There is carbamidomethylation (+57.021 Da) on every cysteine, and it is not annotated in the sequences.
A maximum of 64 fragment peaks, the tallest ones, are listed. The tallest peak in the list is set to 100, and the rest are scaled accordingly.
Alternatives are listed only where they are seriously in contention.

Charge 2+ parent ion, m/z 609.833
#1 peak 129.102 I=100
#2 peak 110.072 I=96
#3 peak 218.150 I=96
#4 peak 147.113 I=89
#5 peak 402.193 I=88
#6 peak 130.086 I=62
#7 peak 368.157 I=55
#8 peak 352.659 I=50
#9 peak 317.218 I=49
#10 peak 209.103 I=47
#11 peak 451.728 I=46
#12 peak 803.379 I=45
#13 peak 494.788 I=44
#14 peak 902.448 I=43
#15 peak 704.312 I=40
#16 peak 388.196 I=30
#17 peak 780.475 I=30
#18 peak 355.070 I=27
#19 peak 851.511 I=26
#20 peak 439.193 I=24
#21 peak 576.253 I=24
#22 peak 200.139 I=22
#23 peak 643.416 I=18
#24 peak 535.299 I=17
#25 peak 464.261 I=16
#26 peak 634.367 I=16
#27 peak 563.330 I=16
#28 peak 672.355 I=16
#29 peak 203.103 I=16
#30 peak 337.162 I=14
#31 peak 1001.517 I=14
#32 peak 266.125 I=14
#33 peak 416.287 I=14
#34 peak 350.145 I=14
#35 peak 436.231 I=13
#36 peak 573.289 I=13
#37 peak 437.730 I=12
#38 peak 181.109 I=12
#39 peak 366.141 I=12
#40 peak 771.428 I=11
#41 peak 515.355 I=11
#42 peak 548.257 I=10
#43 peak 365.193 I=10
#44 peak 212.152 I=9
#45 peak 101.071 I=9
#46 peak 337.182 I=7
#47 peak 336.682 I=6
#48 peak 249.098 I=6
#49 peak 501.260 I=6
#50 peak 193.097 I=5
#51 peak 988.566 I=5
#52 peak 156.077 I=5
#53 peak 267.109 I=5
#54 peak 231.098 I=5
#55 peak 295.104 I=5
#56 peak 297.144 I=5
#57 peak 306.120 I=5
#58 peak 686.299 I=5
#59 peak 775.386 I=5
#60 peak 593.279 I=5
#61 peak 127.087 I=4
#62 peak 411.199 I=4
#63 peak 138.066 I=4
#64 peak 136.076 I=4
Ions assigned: 147.113 [y1] | 218.150 [y2] | 317.218 [y3] | 416.287 [y4] | 515.355 [y5] | 643.416 [y6] | 780.475 [y7] | 851.511 [y8] | 988.566 [y9] | 494.788 [y9++] | 231.098 [b2] | 368.157 [b3] | 439.193 [b4] | 576.253 [b5] | 704.312 [b6] | 352.659 [b6++] | 803.379 [b7] | 402.193 [b7++] | 902.448 [b8] | 451.728 [b8++] | 1001.517 [b9] | 501.260 [b9++] | 129.102 [y1-H2O] | 130.086 [y1-NH3] | 200.139 [y2-H2O] | 350.145 [b3-H2O] | 686.299 [b6-H2O] | 203.103 [a2] | 411.199 [a4] | 548.257 [a5] | 775.386 [a7] | 181.109 [internal HA-CO] | 209.103 [internal HA] | 249.098 [internal EH-H2O] | 266.125 [internal HQ] | 267.109 [internal EH] | 337.162 [internal AHQ] | 365.193 [internal HQV] | 436.231 [internal AHQV] | 464.261 [internal HQVV] | 101.071 [immonium Q] | 110.072 [immonium H]
Interpretation: TEHAHQVVVAK (prob. 99%)
PTMs: none
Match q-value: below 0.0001
Organism: Homo sapiens
Specificity: one end was not made by the enzyme
Order taken from the database: T1-E2

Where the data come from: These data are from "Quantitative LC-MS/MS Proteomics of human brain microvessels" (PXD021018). Sampled organism(s): Homo sapiens. The sample: material: brain microvessels; extract: tryptic peptides (FASP). Proteolysis: trypsin. Measured on Q Exactive HF (HCD).